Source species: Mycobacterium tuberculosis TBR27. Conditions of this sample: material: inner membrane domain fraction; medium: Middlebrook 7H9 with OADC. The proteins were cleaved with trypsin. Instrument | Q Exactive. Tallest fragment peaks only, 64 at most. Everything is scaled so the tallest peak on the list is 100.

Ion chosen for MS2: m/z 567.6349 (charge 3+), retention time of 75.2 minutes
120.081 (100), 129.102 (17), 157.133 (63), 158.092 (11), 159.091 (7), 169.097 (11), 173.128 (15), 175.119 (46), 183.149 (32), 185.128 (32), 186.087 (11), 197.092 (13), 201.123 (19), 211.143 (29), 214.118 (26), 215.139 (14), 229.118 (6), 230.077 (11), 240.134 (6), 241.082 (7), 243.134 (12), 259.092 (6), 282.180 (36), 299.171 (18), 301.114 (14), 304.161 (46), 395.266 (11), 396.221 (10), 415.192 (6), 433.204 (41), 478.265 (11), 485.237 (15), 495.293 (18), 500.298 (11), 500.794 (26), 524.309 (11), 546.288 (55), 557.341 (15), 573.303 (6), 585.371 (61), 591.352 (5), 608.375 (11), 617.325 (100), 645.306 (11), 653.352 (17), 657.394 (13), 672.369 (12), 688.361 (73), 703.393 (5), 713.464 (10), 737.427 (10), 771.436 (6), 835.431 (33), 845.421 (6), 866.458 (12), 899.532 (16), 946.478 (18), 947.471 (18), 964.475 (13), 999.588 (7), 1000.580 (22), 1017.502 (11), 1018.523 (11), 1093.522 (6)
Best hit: VNPLALEEFAALEER [99%]
Modifications: none
Molecular formula: C76H121N19O25
Monoisotopic mass: 1699.8781 Da
Precursor error: +2.8 ppm
Explained intensity: 67%
Protein match: Chromosome partition protein Smc (smc, P9WGF3)
Location: 1000-1014
Taxon: Mycobacterium tuberculosis
Measured neutral mass: 1699.883 Da
Stretches of unproven order: V1-N2, P3-A5
Fragment ions: immonium F 120.081; int(LA-CO) 157.133; y1-NH3 158.092; y1 175.119; int(PL-CO) 183.149; int(LA) 185.128; b2-NH3 197.092; int(PL) 211.143; b2 214.118; int(LE-CO) 215.139; int(EE-H2O) 241.082; int(LE) 243.134; int(EE) 259.092; int(PLA) 282.180; y2 304.161; int(PLAL) 395.266; int(NPLA) 396.221; y3-H2O 415.192; y3 433.204; b5-NH3 478.265; b5 495.293; int(PLALE) 524.309; y4 546.288; b6-NH3 591.352; b6 608.375; y5 617.325; int(PLALEE) 653.352; y6 688.361; y7 835.431; b8 866.458; y8 964.475; y9 1093.522